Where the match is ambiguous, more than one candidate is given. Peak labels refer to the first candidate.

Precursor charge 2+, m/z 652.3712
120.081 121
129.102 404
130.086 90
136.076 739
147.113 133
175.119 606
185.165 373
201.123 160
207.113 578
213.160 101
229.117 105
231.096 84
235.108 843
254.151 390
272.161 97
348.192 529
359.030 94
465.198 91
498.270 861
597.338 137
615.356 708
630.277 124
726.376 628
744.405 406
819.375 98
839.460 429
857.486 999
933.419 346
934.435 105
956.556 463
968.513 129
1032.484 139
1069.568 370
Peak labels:
ion	m/z
y1 +R	175.119
y5	615.356
y6 +E	744.405
y7 +L	857.486
y8 +V	956.556
b2 +YA	235.108
b3 +L	348.192
y5-H2O	597.338
a2	207.113
internal LV-CO	185.165
internal LV	213.160
imm. Y	136.076
Best match: YALVLEPTNKR
Conf.: 99%
Modifications: none; Calculated mass: 1302.7296 Da; Cleavages seen: 6 of 10; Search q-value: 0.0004; Taxon: Solanum lycopersicum; Observed mass: 1302.728 Da
Probably co-isolated: ASLVNDVDDVEK (2+, m/z 652.32): y1 147.113, b3 272.161, y7 819.375, y8 933.419, y9 1032.484

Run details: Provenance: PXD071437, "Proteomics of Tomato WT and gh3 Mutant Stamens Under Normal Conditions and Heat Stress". Taxonomy: Solanum lycopersicum. Conditions of this sample: strain: Micro-Tom; material: stamens from 10 mm floral buds. The sample was digested using trypsin. Spectra from Q Exactive.